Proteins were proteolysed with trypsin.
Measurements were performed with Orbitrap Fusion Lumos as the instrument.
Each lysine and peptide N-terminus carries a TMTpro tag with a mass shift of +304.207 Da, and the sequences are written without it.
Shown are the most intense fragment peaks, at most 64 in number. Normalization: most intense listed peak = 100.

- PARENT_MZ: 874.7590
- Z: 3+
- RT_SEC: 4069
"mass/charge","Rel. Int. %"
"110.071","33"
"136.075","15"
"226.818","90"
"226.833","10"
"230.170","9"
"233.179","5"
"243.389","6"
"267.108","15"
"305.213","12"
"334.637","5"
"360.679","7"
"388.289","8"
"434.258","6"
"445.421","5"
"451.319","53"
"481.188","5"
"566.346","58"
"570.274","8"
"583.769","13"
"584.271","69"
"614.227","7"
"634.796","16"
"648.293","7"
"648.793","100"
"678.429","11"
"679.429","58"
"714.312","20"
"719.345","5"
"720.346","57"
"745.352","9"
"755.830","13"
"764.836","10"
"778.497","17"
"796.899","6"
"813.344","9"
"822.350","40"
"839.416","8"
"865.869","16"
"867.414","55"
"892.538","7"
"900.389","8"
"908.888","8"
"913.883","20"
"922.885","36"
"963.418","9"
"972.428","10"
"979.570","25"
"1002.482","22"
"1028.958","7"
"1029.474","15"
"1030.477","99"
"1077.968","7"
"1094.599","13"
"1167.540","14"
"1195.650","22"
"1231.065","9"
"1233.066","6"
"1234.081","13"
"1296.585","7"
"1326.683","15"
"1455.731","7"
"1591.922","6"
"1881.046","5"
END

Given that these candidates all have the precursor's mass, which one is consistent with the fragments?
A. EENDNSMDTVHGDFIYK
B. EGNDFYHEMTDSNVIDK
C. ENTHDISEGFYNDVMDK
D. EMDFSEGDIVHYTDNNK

Answer: B
Matching b and y ions: 3 for A, 26 for B, 4 for C and 4 for D.

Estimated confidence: almost certain
What each peak is: imm(H) at 110.071; imm(Y) at 136.075; internal HE at 267.108; tag ion at 305.213; b1 at 434.258; y1 at 451.319; y2 at 566.346; b7^2+ at 584.271; b8^2+ at 648.793; y3 at 679.429; b9^2+ at 714.312; b4 at 720.346; b10-18^2+ at 755.830; b10^2+ at 764.836; y4 at 778.497; y11^2+ at 796.899; b11-18^2+ at 813.344; b11^2+ at 822.350; a5 at 839.416; b12^2+ at 865.869; b5 at 867.414; y5 at 892.538; b13-18^2+ at 913.883; b13^2+ at 922.885; b14-18^2+ at 963.418; b14^2+ at 972.428; y6 at 979.570; a6 at 1002.482; b15^2+ at 1028.958; b6 at 1030.477; b16-17^2+ at 1077.968; y7 at 1094.599; b7 at 1167.540; y8 at 1195.650; b8 at 1296.585; y9 at 1326.683; y10 at 1455.731